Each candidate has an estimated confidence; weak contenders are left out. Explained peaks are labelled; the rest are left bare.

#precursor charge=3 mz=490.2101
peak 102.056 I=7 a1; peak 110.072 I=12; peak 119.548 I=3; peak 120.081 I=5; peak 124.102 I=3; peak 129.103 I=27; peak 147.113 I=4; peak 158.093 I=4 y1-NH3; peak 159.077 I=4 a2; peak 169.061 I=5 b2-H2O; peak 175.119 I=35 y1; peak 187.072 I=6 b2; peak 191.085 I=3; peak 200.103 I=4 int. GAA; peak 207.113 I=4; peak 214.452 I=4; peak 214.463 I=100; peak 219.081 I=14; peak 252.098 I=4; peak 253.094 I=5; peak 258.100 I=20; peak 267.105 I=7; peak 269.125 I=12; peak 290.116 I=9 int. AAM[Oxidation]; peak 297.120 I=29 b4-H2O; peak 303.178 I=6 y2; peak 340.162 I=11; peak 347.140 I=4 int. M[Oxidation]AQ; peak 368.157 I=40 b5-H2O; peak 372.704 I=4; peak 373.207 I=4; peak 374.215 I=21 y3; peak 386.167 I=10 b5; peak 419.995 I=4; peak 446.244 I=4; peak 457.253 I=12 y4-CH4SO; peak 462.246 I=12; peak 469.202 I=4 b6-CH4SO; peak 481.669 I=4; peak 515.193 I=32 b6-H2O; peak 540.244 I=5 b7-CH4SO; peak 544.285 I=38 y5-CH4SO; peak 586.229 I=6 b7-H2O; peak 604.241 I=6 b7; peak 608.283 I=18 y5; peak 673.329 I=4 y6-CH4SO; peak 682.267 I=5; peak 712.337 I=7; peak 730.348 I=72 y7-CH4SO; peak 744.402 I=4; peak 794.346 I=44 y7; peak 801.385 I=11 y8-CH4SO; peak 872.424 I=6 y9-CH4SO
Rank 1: EGGAAM[Oxidation]AAGESM[Oxidation]AQR
Reliability: very high, 99%
Molecular formula: C55H93N19O24S2 | Calculated mass: 1467.6082 Da | Mass error: +0.2 ppm | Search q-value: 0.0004 | Species: Homo sapiens | Residues whose order the peaks leave open: E1-G2, G3-A5, M6-A7, G9-E10, S11-M12

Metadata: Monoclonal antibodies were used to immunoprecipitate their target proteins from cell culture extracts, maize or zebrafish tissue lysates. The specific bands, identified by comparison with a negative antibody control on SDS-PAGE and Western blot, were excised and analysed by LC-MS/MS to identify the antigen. Recorded for this sample: material: SDS-PAGE gel band of immunoprecipitate; treatment: immunoprecipitation with monoclonal antibody; extract: antibody pull-down, in-gel digest. Proteins were proteolysed with trypsin. These are HCD spectra.